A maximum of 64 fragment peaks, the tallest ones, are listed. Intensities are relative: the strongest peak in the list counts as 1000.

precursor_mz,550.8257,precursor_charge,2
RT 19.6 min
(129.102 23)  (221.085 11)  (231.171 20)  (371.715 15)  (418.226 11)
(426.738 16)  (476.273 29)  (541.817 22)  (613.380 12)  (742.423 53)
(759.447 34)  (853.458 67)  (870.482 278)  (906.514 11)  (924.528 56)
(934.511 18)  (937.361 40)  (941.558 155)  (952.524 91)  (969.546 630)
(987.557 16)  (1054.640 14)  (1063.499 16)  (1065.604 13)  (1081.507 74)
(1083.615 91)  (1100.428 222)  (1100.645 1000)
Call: RKKEAEQVL
Probability correct: 99%
Competing matches: nothing close
Formula: C47H85N15O15 | Mass error: +1.7 ppm | Matched intensity: 79% | Species: Homo sapiens | Order taken from the database: R1-A5
Identified fragments: 231.171 = y2, 371.715 = b6 2+, 426.738 = b7-H2O 2+, 476.273 = b8-H2O 2+, 541.817 = prec-H2O 2+, 613.380 = b5, 742.423 = b6, 853.458 = b7-NH3, 870.482 = b7, 941.558 = a8, 952.524 = b8-NH3, 969.546 = b8, 1100.645 = prec

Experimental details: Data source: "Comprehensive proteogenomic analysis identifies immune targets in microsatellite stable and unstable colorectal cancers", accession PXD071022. Material from Homo sapiens was analysed. Experimental condition: material: primary tumor tissue (colon); clinical group: colorectal adenocarcinoma; extract: HLA class I peptides (W6/32 immunoprecipitation). These peptides were analyzed without prior protease digestion. Spectra from Orbitrap Ascend.